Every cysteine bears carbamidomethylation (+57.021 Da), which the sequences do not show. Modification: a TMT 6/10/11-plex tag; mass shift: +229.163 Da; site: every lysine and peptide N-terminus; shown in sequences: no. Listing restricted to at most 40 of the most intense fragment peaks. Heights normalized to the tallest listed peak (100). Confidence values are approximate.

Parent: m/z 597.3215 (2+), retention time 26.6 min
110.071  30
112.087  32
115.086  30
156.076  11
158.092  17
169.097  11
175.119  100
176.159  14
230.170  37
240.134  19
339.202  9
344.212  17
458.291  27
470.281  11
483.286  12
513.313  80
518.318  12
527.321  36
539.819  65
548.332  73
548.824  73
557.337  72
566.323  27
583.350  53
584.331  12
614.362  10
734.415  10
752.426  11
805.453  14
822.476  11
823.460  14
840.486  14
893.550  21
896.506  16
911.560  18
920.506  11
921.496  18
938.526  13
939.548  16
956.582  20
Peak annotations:
immonium R-NH3 112.09
y1-NH3 158.09
y1 175.12
whole tag 230.17
PAA internal 240.13
PAAV internal 339.20
b1 344.21
b2-NH3 483.29
y5 513.31
prec-H3PO4(2+) 548.33
b3-H3PO4 583.35
b6-H3PO4 822.48
Shortlist:
* NRT[Phospho]PAAVR [0.99]
Mods: phosphorylation on T3; Formula: C44[13C]4H86N16[15N]O16P; Monoisotopic mass: 1192.6281 Da; Mass error: +0.3 ppm; Backbone bonds with an ion: 3 of 7; Precursor neutral mass: 1192.628 Da

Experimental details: The origin of the sample is Homo sapiens. Sample details: strain: KKU-100; material: biliary tract cancer cells; extract: IMAC phosphopeptide enrichment. For digestion, trypsin was used. What were the spectra measured on? Q Exactive.